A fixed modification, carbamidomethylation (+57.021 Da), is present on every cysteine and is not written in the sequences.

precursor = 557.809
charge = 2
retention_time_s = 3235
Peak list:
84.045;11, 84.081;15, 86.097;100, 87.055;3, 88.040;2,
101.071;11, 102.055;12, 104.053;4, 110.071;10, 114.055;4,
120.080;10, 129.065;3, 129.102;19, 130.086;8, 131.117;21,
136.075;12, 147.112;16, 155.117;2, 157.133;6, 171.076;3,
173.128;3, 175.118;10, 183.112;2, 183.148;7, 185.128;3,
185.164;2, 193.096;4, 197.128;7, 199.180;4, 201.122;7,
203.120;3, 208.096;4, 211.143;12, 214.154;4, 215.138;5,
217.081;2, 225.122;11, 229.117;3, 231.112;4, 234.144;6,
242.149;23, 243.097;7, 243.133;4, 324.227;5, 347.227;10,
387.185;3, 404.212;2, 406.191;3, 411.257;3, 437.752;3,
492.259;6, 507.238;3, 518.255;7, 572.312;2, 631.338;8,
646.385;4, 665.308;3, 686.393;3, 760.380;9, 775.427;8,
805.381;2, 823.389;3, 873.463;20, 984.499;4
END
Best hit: LQLELNQEK
Probability correct: 99%
Formula: C48H83N13O17
Backbone bonds with an ion: 6 of 8
Protein: Rho-associated protein kinase (ROCK1, A0A671XTD3)
Protein positions: 1046-1054
Fragment annotation:
ion	m/z
immonium E-H2O	84.045
immonium K-NH3	84.081
immonium L/I	86.097
immonium N	87.055
immonium Q	101.071
immonium E	102.055
y1-H2O	129.102
y1-NH3	130.086
y1	147.112
a2	214.154
int LE-CO	215.138
b2-NH3	225.122
b2	242.149
int LE	243.133
y3-NH3	387.185
y3	404.212
y8-H2O 2+	492.259
y4	518.255
y5	631.338
y6	760.380
y7	873.463
y8-NH3	984.499

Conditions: The origin of the sample is Sparus aurata. Conditions of this sample: material: skin mucus; treatment: hypoxia. Proteins were subjected to digestion with trypsin. Tandem mass spectra were obtained on Q Exactive.